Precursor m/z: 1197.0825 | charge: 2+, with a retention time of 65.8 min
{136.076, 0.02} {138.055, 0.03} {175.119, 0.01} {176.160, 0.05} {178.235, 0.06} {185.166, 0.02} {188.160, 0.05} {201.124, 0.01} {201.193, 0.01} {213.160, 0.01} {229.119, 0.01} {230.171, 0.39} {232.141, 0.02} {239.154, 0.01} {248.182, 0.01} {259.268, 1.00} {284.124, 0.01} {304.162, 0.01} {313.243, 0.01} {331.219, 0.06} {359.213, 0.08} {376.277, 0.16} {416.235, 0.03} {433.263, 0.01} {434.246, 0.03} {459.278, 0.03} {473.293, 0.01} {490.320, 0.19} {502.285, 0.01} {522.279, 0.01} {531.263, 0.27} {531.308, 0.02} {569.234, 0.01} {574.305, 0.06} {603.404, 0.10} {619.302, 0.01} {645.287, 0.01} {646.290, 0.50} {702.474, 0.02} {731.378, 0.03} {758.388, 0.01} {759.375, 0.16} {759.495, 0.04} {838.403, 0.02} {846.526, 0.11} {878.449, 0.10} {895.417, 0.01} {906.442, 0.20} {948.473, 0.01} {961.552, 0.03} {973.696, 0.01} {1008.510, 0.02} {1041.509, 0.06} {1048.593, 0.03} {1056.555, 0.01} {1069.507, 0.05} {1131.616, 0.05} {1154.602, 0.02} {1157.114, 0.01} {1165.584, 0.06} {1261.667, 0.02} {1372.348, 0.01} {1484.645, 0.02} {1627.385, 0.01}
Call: [TMT6plex]-EGN[Deamidated]DLFYEM[Oxidation]SDSGVINK[TMT6plex]
Match confidence: 99%
PTMs: a TMT 6/10/11-plex tag on the N-terminus, deamidation on N3, oxidation on M9 and a TMT 6/10/11-plex tag on K17 | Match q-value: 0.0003 | Protein: ATP synthase subunit beta (atpD, P37809) | Position in protein: 194-210 | Order taken from the database: E8-M9
Ions assigned:
  136.08 Y immonium
  185.17 internal VI-CO
  201.12 internal DL-CO
  213.16 internal VI
  229.12 internal DL
  230.17 whole tag
  331.22 a1
  359.21 b1
  376.28 y1
  416.24 b2
  473.29 y2-NH3
  490.32 y2
  531.26 b3
  603.40 y3
  646.29 b4
  702.47 y4
  731.38 a5
  759.38 b5
  759.50 y5
  846.53 y6
  878.45 a6
  906.44 b6
  961.55 y7
  1041.51 a7
  1048.59 y8
  1069.51 b7
  1131.62 y9-CH4SO

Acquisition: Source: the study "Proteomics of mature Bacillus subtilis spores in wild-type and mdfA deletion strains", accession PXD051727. Species of origin: Bacillus subtilis PY79. Conditions of this sample: strain: PY79; material: mature spores; extract: high pH reversed-phase peptide fraction; fraction: 1. enzyme=trypsin. Acquired on Orbitrap Fusion.